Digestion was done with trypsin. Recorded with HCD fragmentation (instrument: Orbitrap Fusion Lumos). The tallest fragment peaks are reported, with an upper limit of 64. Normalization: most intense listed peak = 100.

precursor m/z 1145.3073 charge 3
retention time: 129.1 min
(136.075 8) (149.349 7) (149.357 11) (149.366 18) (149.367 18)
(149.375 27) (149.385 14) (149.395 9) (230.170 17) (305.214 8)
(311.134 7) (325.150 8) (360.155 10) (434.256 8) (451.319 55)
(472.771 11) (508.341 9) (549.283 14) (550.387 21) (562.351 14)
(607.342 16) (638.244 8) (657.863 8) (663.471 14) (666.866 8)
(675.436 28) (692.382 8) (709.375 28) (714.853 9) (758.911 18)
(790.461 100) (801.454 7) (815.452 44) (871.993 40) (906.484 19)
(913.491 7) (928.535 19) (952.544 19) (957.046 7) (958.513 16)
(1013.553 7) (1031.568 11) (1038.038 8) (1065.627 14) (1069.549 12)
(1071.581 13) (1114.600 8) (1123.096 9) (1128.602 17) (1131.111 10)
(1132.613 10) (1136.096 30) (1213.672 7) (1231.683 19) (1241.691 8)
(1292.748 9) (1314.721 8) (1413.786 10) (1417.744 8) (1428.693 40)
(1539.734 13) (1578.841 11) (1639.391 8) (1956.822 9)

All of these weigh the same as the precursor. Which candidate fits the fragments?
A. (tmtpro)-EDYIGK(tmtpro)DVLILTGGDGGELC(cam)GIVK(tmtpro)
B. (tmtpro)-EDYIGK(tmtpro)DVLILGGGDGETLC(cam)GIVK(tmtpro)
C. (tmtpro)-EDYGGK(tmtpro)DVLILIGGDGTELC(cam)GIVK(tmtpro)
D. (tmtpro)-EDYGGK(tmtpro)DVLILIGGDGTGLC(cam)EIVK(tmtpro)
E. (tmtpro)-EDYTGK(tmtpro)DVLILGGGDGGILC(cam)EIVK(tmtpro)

Option E, (tmtpro)-EDYTGK(tmtpro)DVLILGGGDGGILC(cam)EIVK(tmtpro). Matches among the b and y ions: 5 for A, 5 for B, 5 for C, 8 for D and 19 for E.

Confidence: almost certain
Fragment matches: 136.08 = immonium Y; 305.21 = cleaved tag; 434.26 = b1; 451.32 = y1; 549.28 = b2; 550.39 = y2; 663.47 = y3; 709.38 = b7²⁺; 758.91 = b8²⁺; 815.45 = b9²⁺; 871.99 = b10²⁺; 928.54 = b11²⁺; 952.54 = y5; 957.05 = b12²⁺; 1065.63 = y6; 1071.58 = b15²⁺; 1128.60 = b17²⁺; 1241.69 = b19²⁺; 1292.75 = y9; 1417.74 = b7; 1578.84 = y13